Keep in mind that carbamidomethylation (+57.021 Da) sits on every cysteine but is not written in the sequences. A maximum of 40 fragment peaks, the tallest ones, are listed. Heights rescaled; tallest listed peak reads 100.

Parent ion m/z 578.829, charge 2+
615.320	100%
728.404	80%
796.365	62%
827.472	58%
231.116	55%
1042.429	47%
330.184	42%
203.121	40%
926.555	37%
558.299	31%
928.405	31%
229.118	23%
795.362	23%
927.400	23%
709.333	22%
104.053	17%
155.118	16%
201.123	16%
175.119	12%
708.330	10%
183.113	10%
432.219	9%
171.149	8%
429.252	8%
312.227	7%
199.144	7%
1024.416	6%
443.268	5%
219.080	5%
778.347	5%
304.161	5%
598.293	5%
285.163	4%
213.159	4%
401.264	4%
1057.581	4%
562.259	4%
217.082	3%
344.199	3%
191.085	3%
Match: VMVVLGPQTGR (confident)
Modifications: none | Calculated monoisotopic mass: 1155.6434 Da | Explained intensity: 57% | Bond coverage: 7 of 10
Fragment assignments:
175.119,y1
558.299,y5
615.320,y6
728.404,y7
827.472,y8
1057.581,y10
231.116,b2
330.184,b3
429.252,b4
598.293,y6-NH3
203.121,a2
171.149,internal VV-CO
199.144,internal VV
213.159,internal VL
312.227,internal VVL
443.268,internal MVVL
104.053,M immonium

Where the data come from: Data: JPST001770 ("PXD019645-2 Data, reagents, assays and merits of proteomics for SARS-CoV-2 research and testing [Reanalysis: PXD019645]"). Proteins were digested with trypsin. Measurements were performed with Orbitrap Fusion Lumos as the instrument.